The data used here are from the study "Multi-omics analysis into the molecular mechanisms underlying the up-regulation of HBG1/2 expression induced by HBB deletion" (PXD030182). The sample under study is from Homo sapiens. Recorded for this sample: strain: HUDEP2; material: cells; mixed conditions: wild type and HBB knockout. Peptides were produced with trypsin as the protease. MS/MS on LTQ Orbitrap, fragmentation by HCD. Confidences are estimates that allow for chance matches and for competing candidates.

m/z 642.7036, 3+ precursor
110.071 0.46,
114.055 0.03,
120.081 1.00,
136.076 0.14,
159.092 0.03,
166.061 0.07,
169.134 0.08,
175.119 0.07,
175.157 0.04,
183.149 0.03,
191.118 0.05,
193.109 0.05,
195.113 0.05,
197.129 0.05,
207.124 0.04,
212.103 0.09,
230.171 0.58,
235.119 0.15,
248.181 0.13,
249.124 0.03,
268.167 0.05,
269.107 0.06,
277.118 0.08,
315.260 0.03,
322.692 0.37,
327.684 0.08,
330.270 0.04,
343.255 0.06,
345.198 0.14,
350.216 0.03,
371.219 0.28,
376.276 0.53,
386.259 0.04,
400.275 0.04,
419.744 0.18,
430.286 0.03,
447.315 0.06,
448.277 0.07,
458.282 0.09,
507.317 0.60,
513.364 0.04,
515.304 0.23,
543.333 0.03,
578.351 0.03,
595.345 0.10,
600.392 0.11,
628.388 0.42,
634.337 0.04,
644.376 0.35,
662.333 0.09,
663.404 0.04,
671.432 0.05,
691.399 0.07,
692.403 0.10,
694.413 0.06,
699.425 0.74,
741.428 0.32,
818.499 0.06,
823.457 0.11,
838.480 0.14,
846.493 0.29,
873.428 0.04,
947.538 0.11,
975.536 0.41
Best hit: [TMT6plex]-DLGLAFEIPPHMK[TMT6plex], confident
Elemental formula: C84[13C]8H146N18[15N]2O22S
Calculated monoisotopic mass: 1925.0850 Da
Explained intensity: 79%
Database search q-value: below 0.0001
From protein: ATP-dependent RNA helicase DDX1 (DDX1, Q92499)
Protein positions: 211-223
Taxon: Homo sapiens
Order not shown by the fragments: none
Peaks accounted for:
* 376.276 = y1
* 507.317 = y2
* 644.376 = y3
* 322.692 = y3++
* 741.428 = y4
* 371.219 = y4++
* 838.480 = y5
* 419.744 = y5++
* 345.198 = b1
* 458.282 = b2
* 515.304 = b3
* 628.388 = b4
* 699.425 = b5
* 846.493 = b6
* 975.536 = b7
* 430.286 = a2
* 600.392 = a4
* 671.432 = a5
* 818.499 = a6
* 947.538 = a7
* 195.113 = internal PP
* 207.124 = internal PH-CO
* 235.119 = internal PH
* 249.124 = internal FE-CO
* 269.107 = internal HM
* 277.118 = internal FE
* 110.071 = imm. H
* 120.081 = imm. F
* 230.171 = cleaved tag